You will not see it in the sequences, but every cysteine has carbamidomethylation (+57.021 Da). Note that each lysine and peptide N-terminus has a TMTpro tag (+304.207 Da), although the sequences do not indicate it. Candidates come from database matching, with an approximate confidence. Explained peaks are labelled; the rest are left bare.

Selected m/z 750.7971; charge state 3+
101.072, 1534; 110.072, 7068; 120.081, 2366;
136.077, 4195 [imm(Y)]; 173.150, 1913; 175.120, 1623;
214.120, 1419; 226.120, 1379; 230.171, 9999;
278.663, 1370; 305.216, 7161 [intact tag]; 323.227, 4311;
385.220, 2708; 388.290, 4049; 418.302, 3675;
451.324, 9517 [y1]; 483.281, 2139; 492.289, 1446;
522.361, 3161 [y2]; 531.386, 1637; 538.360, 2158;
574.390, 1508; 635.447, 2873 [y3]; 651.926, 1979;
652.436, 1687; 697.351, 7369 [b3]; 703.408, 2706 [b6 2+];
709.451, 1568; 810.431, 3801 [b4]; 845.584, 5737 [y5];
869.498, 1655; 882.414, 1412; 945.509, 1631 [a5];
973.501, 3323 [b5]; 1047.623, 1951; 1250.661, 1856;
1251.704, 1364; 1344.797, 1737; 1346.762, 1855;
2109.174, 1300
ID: YNDIYKPLLAK
Posterior probability: 0.99
Precursor error: +4.0 ppm | Matched intensity: 42% | Taxon: Mus musculus | Stretches of unproven order: Y1-D3, P7-L8

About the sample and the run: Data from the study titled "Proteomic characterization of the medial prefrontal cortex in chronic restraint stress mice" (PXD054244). Origin (species): Mus musculus. Experimental condition: material: medial prefrontal cortex. Protease for the digest: trypsin. Run on Orbitrap Fusion Lumos.